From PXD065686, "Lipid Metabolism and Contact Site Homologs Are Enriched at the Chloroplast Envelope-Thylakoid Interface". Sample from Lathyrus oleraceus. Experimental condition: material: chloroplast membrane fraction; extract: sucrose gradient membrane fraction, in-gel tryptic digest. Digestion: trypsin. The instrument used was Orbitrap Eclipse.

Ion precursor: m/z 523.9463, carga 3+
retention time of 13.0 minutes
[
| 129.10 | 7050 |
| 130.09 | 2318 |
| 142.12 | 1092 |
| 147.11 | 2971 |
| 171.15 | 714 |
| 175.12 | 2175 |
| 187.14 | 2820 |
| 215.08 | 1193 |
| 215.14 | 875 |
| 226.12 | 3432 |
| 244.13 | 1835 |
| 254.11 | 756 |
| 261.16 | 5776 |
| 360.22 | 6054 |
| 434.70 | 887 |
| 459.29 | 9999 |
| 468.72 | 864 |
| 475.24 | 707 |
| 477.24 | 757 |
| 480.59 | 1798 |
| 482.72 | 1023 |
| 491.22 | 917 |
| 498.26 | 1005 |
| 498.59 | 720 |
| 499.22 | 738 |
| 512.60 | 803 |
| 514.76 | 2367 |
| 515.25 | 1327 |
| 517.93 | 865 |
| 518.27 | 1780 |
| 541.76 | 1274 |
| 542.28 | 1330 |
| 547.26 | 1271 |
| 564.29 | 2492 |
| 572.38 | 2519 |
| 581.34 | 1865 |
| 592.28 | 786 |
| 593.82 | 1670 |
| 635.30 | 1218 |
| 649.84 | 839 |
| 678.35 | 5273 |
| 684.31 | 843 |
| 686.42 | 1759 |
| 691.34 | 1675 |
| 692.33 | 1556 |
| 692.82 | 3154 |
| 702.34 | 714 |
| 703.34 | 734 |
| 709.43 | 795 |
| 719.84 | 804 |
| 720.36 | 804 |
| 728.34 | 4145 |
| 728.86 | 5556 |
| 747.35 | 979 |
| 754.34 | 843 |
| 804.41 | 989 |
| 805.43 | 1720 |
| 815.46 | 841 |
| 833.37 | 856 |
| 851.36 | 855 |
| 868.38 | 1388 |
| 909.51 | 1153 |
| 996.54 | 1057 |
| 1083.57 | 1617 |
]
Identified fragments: 147.11 y1, 581.34 y5, 709.43 y6, 909.51 y8, 996.54 y9, 1083.57 y10, 649.84 y12^2, 678.35 y13^2, 215.14 b2, 129.10 y1-18, 130.09 y1-17, 720.36 y14-17^2, 187.14 a2, 518.27 precursor-17^3
Peptide call: LTGSQSSAEKPSHLK [0.99]
Chemical formula: C66H112N20O24 | Bonds covered: 8 of 14 | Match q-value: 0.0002 | Protein: Protein RETICULATA-RELATED 3 (KIW84_033874, A0A9D4XWY1) | Residues: 303-317 | Protein's organism: Pisum sativum | Precursor neutral mass: 1568.817 Da | Residues whose order the peaks leave open: L1-T2, S4-Q5, A8-E9, P11-L14